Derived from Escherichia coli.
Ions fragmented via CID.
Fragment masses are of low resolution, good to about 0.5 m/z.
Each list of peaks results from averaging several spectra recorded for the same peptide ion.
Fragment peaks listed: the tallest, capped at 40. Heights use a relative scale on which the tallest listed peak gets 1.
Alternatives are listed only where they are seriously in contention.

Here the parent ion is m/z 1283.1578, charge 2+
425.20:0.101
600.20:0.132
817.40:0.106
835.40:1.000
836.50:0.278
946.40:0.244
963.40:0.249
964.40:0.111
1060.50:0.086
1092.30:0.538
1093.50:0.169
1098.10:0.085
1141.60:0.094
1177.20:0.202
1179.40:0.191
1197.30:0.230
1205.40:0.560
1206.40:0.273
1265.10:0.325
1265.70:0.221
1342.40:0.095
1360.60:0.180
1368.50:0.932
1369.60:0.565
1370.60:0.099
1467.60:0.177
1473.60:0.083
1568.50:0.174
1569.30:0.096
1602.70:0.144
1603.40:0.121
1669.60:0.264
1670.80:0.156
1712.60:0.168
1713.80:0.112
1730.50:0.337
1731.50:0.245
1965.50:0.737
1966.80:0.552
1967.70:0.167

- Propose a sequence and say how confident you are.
  VIASTQPAQTTVYLEQPEAIDYK
Probability correct: 0.99

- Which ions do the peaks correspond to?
  * 425.20 = y3
* 600.20 = b6
* 835.40 = y7 or y14++
* 946.40 = y8-NH3
* 963.40 = y8
* 964.40 = y8 M+1
* 1092.30 = y9
* 1093.50 = y9 M+1
* 1098.10 = y19++
* 1141.60 = y20++
* 1177.20 = y21++
* 1179.40 = b12-H2O
* 1197.30 = b12
* 1205.40 = y10
* 1206.40 = y10 M+1
* 1342.40 = b13-H2O
* 1360.60 = b13
* 1368.50 = y11
* 1369.60 = y11 M+1
* 1467.60 = y12
* 1473.60 = b14
* 1568.50 = y13
* 1569.30 = y13 M+1
* 1602.70 = b15
* 1669.60 = y14
* 1712.60 = b16-H2O
* 1730.50 = b16
* 1731.50 = b16 M+1
* 1965.50 = y17